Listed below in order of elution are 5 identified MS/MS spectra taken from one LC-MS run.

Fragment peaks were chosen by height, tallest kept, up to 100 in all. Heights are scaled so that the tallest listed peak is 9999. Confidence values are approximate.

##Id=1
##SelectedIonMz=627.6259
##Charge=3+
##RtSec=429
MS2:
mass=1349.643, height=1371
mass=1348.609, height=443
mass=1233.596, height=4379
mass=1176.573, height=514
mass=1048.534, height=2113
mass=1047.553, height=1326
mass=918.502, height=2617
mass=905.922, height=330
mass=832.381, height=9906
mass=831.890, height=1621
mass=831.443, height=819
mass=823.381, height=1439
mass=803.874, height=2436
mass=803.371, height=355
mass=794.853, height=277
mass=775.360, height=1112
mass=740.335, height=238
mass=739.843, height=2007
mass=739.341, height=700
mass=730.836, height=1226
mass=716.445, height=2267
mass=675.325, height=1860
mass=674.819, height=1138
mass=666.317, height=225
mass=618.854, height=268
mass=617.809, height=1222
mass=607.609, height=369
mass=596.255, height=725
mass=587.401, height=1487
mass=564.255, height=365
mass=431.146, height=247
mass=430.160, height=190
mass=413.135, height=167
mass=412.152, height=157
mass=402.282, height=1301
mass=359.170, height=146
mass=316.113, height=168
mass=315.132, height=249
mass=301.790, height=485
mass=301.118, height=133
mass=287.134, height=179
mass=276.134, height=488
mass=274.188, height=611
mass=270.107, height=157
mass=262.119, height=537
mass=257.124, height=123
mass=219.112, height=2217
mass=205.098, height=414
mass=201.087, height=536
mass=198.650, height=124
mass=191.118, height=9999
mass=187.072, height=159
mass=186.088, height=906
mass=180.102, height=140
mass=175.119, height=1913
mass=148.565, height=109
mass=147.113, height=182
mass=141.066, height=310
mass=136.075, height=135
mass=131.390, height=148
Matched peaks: [(175.119, "y1"), (274.188, "y2"), (402.282, "y3"), (587.401, "y5"), (716.445, "y6"), (918.502, "y8"), (1047.553, "y9"), (1176.573, "y10"), (1233.596, "y11"), (674.819, "y12++"), (739.341, "y13++"), (803.371, "y15++"), (831.890, "y16++"), (219.112, "b2"), (276.134, "b3"), (666.317, "y12-NH3++"), (730.836, "y13-NH3++"), (794.853, "y15-NH3++"), (823.381, "y16-NH3++"), (191.118, "a2"), (186.088, "GGA internal"), (187.072, "GE internal"), (201.087, "AE internal"), (205.098, "FG internal"), (262.119, "FGG internal"), (315.132, "GGAE internal"), (316.113, "AED internal"), (675.325, "y12++ isotope")]
Candidate: AFGGAEDGEESDEGKKVR [99%]
Error: +0.6 ppm; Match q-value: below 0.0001; Measured neutral mass: 1879.856 Da

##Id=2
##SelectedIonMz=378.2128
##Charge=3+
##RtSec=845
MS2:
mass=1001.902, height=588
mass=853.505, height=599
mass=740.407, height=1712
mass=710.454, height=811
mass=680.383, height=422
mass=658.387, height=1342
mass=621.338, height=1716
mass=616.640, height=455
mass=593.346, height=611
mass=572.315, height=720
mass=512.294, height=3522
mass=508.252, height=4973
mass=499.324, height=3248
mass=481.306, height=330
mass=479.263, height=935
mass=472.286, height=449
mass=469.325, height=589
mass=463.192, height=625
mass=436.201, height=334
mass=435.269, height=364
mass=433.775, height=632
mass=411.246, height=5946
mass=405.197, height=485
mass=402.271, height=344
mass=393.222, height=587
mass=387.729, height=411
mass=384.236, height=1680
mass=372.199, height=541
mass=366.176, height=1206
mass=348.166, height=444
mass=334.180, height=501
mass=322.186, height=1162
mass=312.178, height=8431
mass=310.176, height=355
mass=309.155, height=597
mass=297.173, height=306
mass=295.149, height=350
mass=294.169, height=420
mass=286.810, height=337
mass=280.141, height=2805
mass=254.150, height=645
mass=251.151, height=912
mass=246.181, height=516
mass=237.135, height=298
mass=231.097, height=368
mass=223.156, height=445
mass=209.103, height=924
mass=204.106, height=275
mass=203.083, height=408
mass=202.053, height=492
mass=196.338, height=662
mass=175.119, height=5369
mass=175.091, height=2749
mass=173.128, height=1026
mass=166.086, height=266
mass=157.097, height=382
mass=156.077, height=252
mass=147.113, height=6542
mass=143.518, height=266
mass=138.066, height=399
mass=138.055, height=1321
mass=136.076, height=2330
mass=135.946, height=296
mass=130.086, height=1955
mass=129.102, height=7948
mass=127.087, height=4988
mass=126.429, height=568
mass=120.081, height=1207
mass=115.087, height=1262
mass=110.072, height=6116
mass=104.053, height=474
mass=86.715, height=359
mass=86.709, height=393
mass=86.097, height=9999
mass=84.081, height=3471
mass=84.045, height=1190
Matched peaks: [(147.113, "y1"), (246.181, "y2"), (173.128, "y3++"), (402.271, "y4"), (499.324, "y5"), (387.729, "y7++"), (203.083, "b2"), (129.102, "y1-H2O"), (130.086, "y1-NH3"), (710.454, "y7-CH4SO"), (175.091, "a2"), (84.081, "immonium K-NH3"), (104.053, "immonium M")]
Candidate: AMGVM[+15.9949]KPGVVK [98%]
Error: +1.9 ppm; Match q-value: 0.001; Measured neutral mass: 1131.617 Da

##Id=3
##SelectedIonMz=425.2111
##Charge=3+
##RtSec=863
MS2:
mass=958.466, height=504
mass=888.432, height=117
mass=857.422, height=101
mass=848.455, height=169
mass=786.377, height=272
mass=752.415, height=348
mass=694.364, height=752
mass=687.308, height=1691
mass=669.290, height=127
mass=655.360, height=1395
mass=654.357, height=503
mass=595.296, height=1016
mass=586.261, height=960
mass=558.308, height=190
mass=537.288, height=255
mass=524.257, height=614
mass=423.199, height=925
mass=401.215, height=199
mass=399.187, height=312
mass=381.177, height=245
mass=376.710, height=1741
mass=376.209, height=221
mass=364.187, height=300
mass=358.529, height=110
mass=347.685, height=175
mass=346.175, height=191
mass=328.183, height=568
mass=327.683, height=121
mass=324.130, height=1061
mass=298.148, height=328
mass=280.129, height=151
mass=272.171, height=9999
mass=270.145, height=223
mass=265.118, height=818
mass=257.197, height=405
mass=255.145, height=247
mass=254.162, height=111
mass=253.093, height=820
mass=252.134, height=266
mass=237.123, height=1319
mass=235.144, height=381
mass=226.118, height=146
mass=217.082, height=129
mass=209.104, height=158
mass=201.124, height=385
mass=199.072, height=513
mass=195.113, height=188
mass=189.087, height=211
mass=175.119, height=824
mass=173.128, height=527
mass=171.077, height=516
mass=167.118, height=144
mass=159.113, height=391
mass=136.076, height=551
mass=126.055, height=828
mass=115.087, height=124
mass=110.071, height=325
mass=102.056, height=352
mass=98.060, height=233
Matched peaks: [(175.119, "y1"), (272.171, "y2"), (524.257, "y4"), (595.296, "y5"), (298.148, "y5++"), (694.364, "y6"), (347.685, "y6++"), (857.422, "y7"), (958.466, "y8"), (217.082, "b2"), (254.162, "y2-H2O"), (255.145, "y2-NH3"), (199.072, "b2-H2O"), (399.187, "b4-H2O"), (102.056, "a1"), (189.087, "a2"), (173.128, "VT-CO internal"), (201.124, "VT internal"), (209.104, "AH internal"), (237.123, "TY-CO internal"), (253.093, "HD internal"), (265.118, "TY internal"), (324.130, "AHD internal"), (346.175, "VTY-H2O internal"), (364.187, "VTY internal"), (423.199, "VAHD internal"), (110.071, "immonium H"), (136.076, "immonium Y")]
Candidate: ESVTYVAHDPR [99%]
Error: +1.3 ppm; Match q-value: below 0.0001; Measured neutral mass: 1272.611 Da

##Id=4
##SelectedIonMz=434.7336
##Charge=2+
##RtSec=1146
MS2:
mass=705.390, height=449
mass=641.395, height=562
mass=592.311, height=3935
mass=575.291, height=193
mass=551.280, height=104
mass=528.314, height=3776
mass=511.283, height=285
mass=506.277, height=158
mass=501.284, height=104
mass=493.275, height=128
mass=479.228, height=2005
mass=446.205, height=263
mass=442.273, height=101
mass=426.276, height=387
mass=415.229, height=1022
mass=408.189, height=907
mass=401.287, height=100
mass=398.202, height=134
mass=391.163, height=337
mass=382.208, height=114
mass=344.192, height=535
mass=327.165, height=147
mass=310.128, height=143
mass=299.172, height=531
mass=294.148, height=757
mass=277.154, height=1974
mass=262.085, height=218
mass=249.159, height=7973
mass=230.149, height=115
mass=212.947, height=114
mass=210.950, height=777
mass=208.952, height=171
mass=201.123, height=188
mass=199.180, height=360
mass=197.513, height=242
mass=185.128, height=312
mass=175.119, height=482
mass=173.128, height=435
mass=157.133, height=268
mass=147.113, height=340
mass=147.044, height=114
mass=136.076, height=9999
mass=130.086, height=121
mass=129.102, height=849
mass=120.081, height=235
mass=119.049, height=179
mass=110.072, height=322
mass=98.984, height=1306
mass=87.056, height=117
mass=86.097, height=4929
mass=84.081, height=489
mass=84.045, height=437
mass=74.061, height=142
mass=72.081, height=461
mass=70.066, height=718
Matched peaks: [(147.113, "y1"), (294.148, "y2"), (408.189, "y3"), (479.228, "y4"), (592.311, "y5"), (705.390, "y6"), (277.154, "b2"), (129.102, "y1-H2O"), (130.086, "y1-NH3"), (230.149, "y2-CH4SO"), (344.192, "y3-CH4SO"), (391.163, "y3-NH3"), (415.229, "y4-CH4SO"), (528.314, "y5-CH4SO"), (641.395, "y6-CH4SO"), (249.159, "a2"), (157.133, "LA-CO internal"), (185.128, "LA internal"), (262.085, "NM[+15.9949] internal"), (299.172, "LAN internal"), (446.205, "LANM[+15.9949] internal"), (84.081, "immonium K-NH3"), (86.097, "immonium L/I"), (87.056, "immonium N"), (136.076, "immonium Y")]
Candidate: YLLANM[+15.9949]K [99%]
Error: +0.3 ppm; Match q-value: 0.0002; Measured neutral mass: 867.453 Da

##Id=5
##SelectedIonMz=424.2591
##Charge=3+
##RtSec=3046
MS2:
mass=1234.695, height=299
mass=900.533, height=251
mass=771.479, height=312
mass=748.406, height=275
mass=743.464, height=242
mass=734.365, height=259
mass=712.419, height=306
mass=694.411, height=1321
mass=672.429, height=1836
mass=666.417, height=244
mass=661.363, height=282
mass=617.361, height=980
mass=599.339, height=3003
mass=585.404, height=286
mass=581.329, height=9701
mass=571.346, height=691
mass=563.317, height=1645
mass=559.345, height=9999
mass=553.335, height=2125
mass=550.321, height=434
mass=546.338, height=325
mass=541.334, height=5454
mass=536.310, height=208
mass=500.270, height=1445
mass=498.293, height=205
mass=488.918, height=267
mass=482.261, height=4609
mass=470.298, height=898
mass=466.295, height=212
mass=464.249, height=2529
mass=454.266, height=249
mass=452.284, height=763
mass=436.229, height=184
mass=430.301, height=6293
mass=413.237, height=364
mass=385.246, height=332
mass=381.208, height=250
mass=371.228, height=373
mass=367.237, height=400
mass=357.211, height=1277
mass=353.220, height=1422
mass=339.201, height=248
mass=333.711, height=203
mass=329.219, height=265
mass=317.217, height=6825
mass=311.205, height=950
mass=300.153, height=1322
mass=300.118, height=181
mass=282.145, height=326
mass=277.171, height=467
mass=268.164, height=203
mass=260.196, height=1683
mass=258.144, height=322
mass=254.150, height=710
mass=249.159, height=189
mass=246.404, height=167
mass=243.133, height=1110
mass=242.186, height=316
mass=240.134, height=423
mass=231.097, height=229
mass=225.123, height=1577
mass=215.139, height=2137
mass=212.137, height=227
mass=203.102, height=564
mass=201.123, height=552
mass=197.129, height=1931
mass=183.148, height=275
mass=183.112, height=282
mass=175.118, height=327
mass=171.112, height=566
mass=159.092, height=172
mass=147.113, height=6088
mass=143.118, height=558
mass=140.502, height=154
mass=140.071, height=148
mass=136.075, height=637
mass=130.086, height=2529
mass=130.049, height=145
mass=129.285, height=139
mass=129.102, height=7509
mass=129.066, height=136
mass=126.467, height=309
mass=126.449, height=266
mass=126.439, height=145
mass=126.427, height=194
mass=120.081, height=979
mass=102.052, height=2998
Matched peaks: [(147.113, "y1"), (260.196, "y2"), (317.217, "y3"), (430.301, "y4"), (559.345, "y5"), (672.429, "y6"), (900.533, "y8"), (243.133, "b2"), (371.228, "b3"), (500.270, "b4"), (599.339, "b5"), (712.419, "b6"), (129.102, "y1-H2O"), (130.086, "y1-NH3"), (242.186, "y2-H2O"), (541.334, "y5-H2O"), (225.123, "b2-H2O"), (353.220, "b3-H2O"), (482.261, "b4-H2O"), (581.329, "b5-H2O"), (694.411, "b6-H2O"), (215.139, "a2"), (571.346, "a5"), (143.118, "LG-CO internal"), (171.112, "LG internal"), (240.134, "KE-H2O internal"), (258.144, "KE internal"), (282.145, "ELG-H2O internal"), (300.153, "ELG internal"), (339.201, "KEV-H2O internal"), (357.211, "KEV internal"), (413.237, "IELG internal"), (470.298, "IKEV internal")]
Candidate: EIKEVIELGLK [99%]
Error: +0.8 ppm; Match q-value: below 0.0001; Measured neutral mass: 1269.755 Da

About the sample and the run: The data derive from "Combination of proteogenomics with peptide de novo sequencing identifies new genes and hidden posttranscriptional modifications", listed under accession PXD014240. This sample is of Sordaria macrospora origin. Sample details: strain: R19027 (wild type); genotype: wild type; genome: PRJNA391581; material: mycelium; time: 7 days; medium: BMM liquid medium; method: trypsin digestion, pH 8. The enzyme used for digestion was trypsin.